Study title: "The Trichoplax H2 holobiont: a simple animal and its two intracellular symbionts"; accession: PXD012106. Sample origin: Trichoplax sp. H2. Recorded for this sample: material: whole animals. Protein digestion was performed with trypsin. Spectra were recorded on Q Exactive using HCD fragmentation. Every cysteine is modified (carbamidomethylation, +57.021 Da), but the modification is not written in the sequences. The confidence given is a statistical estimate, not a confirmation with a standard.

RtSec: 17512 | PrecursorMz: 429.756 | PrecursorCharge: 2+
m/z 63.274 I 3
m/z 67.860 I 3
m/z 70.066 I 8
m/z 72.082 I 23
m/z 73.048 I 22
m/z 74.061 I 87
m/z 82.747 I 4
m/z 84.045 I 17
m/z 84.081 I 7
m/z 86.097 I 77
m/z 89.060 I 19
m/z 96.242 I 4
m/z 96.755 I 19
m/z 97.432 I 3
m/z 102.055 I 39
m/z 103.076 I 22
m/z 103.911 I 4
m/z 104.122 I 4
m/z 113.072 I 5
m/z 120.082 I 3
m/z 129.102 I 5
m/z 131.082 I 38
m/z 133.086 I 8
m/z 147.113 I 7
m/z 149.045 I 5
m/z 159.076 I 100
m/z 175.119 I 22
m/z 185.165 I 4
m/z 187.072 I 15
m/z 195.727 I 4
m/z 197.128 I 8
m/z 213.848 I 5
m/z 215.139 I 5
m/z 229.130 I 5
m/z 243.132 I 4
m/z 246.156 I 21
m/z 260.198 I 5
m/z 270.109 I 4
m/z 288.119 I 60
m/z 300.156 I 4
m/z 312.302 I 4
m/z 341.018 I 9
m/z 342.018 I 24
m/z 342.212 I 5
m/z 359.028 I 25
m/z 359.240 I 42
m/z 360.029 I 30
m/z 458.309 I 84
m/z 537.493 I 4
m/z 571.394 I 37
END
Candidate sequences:
  TGEIVLAR [secure, 99%]
Modified residues: none | Elemental formula: C37H67N11O12 | Calculated monoisotopic mass: 857.4971 Da | Share of listed intensity explained: 71% | From protein: Prostaglandin reductase 1 (TRIADDRAFT_28673, B3S436) | Protein positions: 80-87 | Order taken from the database: T1-G2
Matched peaks: 72.082 -> immonium V, 74.061 -> a1, 84.045 -> immonium E-H2O, 86.097 -> immonium L/I, 102.055 -> immonium E, 131.082 -> a2, 159.076 -> b2, 175.119 -> y1, 187.072 -> int. GE, 215.139 -> int. EI-CO, 229.130 -> y2-NH3, 243.132 -> int. EI, 246.156 -> y2, 270.109 -> b3-H2O, 288.119 -> b3, 300.156 -> int. GEI, 342.212 -> y3-NH3, 359.240 -> y3, 458.309 -> y4, 571.394 -> y5